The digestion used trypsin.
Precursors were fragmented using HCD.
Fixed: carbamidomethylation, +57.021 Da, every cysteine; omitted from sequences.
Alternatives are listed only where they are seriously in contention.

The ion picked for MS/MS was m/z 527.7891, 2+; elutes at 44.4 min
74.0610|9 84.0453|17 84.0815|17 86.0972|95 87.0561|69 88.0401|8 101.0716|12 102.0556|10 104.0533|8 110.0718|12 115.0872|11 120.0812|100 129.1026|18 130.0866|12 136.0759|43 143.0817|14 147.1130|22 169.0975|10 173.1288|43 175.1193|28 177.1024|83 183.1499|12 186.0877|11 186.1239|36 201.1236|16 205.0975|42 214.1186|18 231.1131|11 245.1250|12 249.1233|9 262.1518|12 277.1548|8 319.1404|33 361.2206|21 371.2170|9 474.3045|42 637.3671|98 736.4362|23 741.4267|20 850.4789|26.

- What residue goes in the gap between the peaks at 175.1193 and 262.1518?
  Spacing 87.0325 -> serine (S), residue mass 87.0320.

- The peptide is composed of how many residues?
  Peptide length = 9 residues.

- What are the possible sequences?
  GFNVYIVSR
Reliability: 0.99

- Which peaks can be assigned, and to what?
  86.0972 imm. L/I
87.0561 imm. N
120.0812 imm. F
136.0759 imm. Y
175.1193 y1
177.1024 a2
186.1239 internal-NV-CO
205.0975 b2
214.1186 internal-NV
245.1250 y2-NH3
262.1518 y2
277.1548 internal-YI
319.1404 b3
361.2206 y3
474.3045 y4
637.3671 y5
736.4362 y6
850.4789 y7

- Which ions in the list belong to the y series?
  y1, y2, y3, y4, y5, y6 and y7.

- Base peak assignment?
  What appears at m/z 120.0812 is imm. F, namely the immonium ion of phenylalanine.